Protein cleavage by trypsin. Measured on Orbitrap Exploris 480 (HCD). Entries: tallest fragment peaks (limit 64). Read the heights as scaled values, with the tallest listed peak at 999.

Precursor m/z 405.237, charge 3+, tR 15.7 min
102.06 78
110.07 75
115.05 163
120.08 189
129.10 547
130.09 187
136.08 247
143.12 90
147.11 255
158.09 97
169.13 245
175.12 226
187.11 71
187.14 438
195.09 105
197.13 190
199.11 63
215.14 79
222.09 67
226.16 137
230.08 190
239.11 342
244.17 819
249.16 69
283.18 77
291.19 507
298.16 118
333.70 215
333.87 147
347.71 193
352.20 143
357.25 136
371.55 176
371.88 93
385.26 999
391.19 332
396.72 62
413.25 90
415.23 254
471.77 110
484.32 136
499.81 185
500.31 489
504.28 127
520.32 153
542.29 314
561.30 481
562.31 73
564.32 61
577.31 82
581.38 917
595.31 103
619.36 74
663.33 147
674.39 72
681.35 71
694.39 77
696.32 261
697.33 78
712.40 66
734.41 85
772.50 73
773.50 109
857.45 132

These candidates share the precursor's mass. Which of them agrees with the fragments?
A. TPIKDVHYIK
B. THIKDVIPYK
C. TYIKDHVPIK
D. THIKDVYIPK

It's D: THIKDVYIPK.

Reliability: 0.99
Identified fragments: 110.07 imm H | 129.10 y1-H2O | 130.09 y1-NH3 | 136.08 imm Y | 147.11 y1 | 226.16 y2-H2O | 239.11 b2 | 244.17 y2 | 298.16 b5++ | 352.20 b3 | 357.25 y3 | 371.55 y9+++ | 520.32 y4 | 577.31 b5-H2O | 595.31 b5 | 694.39 b6 | 734.41 y6 | 857.45 b7
Likely interfering peptide: KAAAAELGISER (3+), giving 175.12 y1 | 391.19 y3 | 413.25 b5 | 504.28 y4 | 542.29 b6 | 561.30 y5 | 674.39 y6 | 712.40 b8